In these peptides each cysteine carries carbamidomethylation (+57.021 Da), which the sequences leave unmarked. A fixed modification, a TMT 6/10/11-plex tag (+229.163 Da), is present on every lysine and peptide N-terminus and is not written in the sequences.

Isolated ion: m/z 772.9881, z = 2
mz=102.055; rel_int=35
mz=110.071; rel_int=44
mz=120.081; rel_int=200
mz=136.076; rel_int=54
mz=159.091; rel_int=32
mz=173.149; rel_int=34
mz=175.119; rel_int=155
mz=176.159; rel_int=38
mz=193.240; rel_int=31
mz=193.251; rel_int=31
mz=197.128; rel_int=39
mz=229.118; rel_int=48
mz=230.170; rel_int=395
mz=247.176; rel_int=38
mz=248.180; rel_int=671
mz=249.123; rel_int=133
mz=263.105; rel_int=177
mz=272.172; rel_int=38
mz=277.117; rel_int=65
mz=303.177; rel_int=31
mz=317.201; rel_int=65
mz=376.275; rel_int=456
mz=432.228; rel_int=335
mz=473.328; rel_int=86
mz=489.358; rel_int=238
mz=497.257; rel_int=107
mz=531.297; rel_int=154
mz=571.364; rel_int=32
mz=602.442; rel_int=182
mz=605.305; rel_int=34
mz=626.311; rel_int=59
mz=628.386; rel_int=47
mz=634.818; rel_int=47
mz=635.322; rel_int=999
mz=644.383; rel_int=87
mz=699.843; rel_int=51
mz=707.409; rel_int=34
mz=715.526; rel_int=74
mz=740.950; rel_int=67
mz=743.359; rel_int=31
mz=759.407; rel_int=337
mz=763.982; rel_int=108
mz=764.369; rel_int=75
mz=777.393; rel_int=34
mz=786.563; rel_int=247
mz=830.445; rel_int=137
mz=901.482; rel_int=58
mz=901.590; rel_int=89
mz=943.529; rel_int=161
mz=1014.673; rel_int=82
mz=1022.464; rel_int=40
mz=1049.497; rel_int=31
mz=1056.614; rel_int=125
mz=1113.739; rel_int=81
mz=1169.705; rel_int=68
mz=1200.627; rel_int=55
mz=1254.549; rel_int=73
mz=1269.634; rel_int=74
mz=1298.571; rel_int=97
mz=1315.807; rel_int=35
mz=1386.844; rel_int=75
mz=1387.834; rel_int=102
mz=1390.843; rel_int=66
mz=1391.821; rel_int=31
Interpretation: SDVLDAIILK - very high
Modified residues: only the fixed ones
Monoisotopic mass: 1543.9591 Da
Mass error: +1.7 ppm
Share of listed intensity explained: 44%
Bond coverage: 9 of 9
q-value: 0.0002
From protein: FRG domain-containing protein (E8L03_11360, A0ABX6NFW3)
Position in protein: 92-101
Taxon: Oceanidesulfovibrio marinus
Measured neutral mass: 1543.962 Da
What each peak is: intact tag at 230.170, b_1 at 317.201, y_1 at 376.275, b_2 at 432.228, y_2 at 489.358, b_3 at 531.297, y_3 at 602.442, b_4 at 644.383, y_4 at 715.526, b_5 at 759.407, precursor-H2O(2+) at 763.982, y_5 at 786.563, b_6 at 830.445, y_6 at 901.590, b_7 at 943.529, y_7 at 1014.673, b_8 at 1056.614, y_8 at 1113.739, b_9 at 1169.705

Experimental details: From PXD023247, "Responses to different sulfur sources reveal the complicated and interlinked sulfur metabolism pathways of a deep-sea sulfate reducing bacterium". The sample was prepared from Oceanidesulfovibrio marinus. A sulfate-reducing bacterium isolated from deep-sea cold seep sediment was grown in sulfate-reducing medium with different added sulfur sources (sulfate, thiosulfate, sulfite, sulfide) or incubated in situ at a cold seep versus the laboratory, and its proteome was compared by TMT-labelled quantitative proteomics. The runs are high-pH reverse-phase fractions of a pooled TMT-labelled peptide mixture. Conditions of this sample: run type: fraction series; strain: CS1; material: cells. Enzyme: trypsin. The peptide ions were fragmented by HCD; the mass spectrometer was Q Exactive Plus.